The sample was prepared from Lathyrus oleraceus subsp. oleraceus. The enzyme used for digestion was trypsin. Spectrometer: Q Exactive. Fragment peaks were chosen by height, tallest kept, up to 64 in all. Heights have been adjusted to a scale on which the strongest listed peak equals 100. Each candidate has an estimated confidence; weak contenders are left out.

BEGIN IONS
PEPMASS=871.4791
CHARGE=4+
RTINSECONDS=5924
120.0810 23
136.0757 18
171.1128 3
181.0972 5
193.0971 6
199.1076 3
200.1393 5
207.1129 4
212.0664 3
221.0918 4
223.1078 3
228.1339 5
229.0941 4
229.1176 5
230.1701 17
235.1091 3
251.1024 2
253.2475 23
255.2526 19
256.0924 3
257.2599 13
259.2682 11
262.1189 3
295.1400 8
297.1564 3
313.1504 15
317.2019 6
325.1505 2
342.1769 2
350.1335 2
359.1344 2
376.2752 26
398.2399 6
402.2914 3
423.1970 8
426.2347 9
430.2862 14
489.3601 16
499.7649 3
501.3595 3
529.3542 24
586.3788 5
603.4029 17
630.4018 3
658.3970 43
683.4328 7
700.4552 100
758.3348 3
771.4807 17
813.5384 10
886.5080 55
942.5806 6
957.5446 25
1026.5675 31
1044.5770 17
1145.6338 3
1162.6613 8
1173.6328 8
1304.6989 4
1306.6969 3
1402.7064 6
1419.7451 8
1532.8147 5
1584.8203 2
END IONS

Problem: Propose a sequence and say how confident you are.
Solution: [TMT6plex]-SLVELDASFNNLSYLPTNIGYELPNLK[TMT6plex]
ID confidence: 0.99

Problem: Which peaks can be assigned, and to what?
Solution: 120.08 is imm(F) | 136.08 is imm(Y) | 171.11 is int(IG) | 181.10 is int(PT-H2O) | 193.10 is int(GY-CO) | 199.11 is int(PT) | 200.14 is int(NL-CO) | 207.11 is int(SF-CO) | 221.09 is int(GY) | 223.11 is int(SY-CO) | 228.13 is int(NL) | 229.09 is int(NN) | 229.12 is int(VE) | 230.17 is whole tag | 235.11 is int(SF) | 251.10 is int(SY) | 262.12 is int(FN) | 295.14 is int(PTN-H2O) | 313.15 is int(PTN) | 317.20 is b1 | 342.18 is int(NNL) | 350.13 is int(GYE) | 376.28 is y1 | 402.29 is a2 | 426.23 is int(LPTN) | 430.29 is b2 | 489.36 is y2 | 501.36 is a3 | 529.35 is b3 | 586.38 is y3-NH3 | 603.40 is y3 | 630.40 is a4 | 658.40 is b4 | 683.43 is y4-NH3 | 700.46 is y4 | 771.48 is b5 | 813.54 is y5 | 886.51 is b6 | 942.58 is y6 | 957.54 is b7 | 1026.57 is b8-H2O | 1044.58 is b8 | 1145.63 is y8-NH3 | 1162.66 is y8 | 1173.63 is b9-H2O | 1402.71 is b11-NH3 | 1532.81 is b12

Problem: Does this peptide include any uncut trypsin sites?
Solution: Missed cleavages: none.

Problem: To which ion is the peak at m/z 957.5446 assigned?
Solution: The annotation at m/z 957.5446 is b7, which stands for the first 7 residues (SLVELDA), charge 1+.

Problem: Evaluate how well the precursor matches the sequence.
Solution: The theoretical m/z is 871.4760, which gives an error of +3.5 ppm.